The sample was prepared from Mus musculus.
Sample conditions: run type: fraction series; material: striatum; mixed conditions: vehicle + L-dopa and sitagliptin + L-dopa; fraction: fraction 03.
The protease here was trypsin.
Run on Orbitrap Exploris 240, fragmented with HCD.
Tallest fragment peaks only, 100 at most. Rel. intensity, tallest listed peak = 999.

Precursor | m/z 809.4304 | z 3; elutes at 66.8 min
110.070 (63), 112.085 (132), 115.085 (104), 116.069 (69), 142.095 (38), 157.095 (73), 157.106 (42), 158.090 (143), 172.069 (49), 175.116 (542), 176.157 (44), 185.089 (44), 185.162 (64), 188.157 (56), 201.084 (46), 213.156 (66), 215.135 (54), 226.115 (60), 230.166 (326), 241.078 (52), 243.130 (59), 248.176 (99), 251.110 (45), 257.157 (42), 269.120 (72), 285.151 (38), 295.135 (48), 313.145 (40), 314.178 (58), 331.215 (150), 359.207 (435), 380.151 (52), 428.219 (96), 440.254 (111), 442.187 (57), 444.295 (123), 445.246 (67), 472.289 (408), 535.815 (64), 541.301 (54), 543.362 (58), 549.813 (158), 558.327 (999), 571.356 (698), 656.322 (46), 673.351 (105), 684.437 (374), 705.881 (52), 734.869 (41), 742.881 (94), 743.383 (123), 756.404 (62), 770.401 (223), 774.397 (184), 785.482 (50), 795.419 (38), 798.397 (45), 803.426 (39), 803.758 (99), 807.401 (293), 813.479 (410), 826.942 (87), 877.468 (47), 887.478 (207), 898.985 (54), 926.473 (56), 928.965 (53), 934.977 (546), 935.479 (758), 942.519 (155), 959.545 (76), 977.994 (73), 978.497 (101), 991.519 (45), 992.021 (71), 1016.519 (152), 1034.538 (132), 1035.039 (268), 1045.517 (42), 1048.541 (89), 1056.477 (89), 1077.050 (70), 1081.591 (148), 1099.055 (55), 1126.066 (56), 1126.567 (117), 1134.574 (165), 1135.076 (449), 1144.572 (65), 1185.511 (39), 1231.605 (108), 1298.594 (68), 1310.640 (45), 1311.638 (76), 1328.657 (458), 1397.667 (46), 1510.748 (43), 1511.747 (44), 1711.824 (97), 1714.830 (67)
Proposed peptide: [TMT6plex]-EIVIEERPSQELTDLNGVR, 99%
Formula: C101[13C]4H177N28[15N]O36
Monoisotopic mass: 2425.3016 Da
Precursor mass error: -13.3 ppm
Intensity explained: 81%
Bonds covered: 18 of 18
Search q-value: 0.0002
Fragment matches: 112.085 imm R-NH3, 157.095 internal GV, 157.106 y1-H2O, 158.090 y1-NH3, 172.069 internal NG, 175.116 y1, 185.089 internal PS, 185.162 internal IV-CO, 213.156 internal IV, 215.135 internal LT, 230.166 cleaved tag, 243.130 internal IE, 257.157 y2-NH3, 285.151 internal LNG, 295.135 internal PSQ-H2O, 313.145 internal PSQ, 314.178 y3-NH3, 331.215 a1, 359.207 b1, 428.219 y4-NH3, 442.187 internal PSQE, 444.295 a2, 445.246 y4, 472.289 b2, 541.301 y5-NH3, 543.362 a3, 549.813 b7++, 558.327 y5, 571.356 b3, 656.322 y12-NH3++, 673.351 y6, 684.437 b4, 705.881 b10++, 742.881 y13++, 743.383 y13++ iso1, 770.401 b11++, 774.397 y7, 785.482 a5, 798.397 y14-H2O++, 803.426 p-H2O+++, 803.758 p-NH3+++, 807.401 y14++, 813.479 b5, 826.942 b12++, 877.468 b13++, 887.478 y8, 926.473 b14-NH3++, 934.977 b14++, 935.479 b14++ iso1, 942.519 b6, 977.994 y17++, 978.497 y17++ iso1, 991.519 b15++, 992.021 b15++ iso1, 1016.519 y9, 1034.538 y18++, 1035.039 y18++ iso1, 1048.541 b16++, 1077.050 b17++, 1081.591 b7-NH3, 1126.567 y10-H2O, 1144.572 y10, 1231.605 y11, 1310.640 y12-H2O, 1311.638 y12-NH3, 1328.657 y12